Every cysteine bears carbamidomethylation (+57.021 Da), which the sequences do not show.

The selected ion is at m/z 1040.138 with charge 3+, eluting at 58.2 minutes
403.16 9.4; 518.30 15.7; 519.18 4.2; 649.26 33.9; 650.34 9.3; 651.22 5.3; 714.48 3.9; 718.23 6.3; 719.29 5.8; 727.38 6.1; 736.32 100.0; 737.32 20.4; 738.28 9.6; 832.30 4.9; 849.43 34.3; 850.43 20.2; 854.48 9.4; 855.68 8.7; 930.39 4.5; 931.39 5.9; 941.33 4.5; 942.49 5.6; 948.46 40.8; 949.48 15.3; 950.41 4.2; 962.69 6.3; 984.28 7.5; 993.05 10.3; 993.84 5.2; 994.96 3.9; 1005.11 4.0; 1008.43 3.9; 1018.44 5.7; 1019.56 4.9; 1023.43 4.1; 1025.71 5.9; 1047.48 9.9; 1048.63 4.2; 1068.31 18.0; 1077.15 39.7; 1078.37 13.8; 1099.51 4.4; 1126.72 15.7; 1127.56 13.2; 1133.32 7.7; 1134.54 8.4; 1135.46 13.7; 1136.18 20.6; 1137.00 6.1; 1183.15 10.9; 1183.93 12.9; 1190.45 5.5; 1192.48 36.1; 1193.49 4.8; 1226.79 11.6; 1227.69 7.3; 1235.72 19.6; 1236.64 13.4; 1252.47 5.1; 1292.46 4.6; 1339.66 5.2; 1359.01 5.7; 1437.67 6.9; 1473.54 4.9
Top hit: MFFDAELSQM[+15.9949]QTHVSDTSVVLSMDNNR
Chance of being right: 0.65
Also possible: something else - 0.35
Ions assigned: 403.16 -> y3 | 518.30 -> y4 | 649.26 -> y5 | 736.32 -> y6 | 849.43 -> y7 | 948.46 -> y8 | 1047.48 -> y9 | 1134.54 -> y10 | 1437.67 -> y13 | 1025.71 -> y18^2 | 1133.32 -> y20^2 | 854.48 -> b7 | 941.33 -> b8 | 942.49 -> b16^2 | 993.05 -> b17^2 | 1135.46 -> b20^2 | 1192.48 -> b21^2 | 718.23 -> y6-18 | 930.39 -> y8-18 | 931.39 -> y8-17 | 1077.15 -> b19-18^2 | 1126.72 -> b20-18^2 | 1183.15 -> b21-18^2 | 1226.79 -> b22-18^2 | 1235.72 -> b22^2 or y11 | 519.18 -> y4+i | 650.34 -> y5+i | 737.32 -> y6+i | 850.43 -> y7+i | 949.48 -> y8+i | 1048.63 -> y9+i

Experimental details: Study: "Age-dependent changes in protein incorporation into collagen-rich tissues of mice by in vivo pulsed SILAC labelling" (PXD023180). Sample organism: Mus musculus. Sample conditions: treatment: pulsed SILAC heavy lysine diet. Protease for the digest: trypsin. Fragmentation was carried out by CID. The fragment scans are low resolution (about ±0.5 m/z).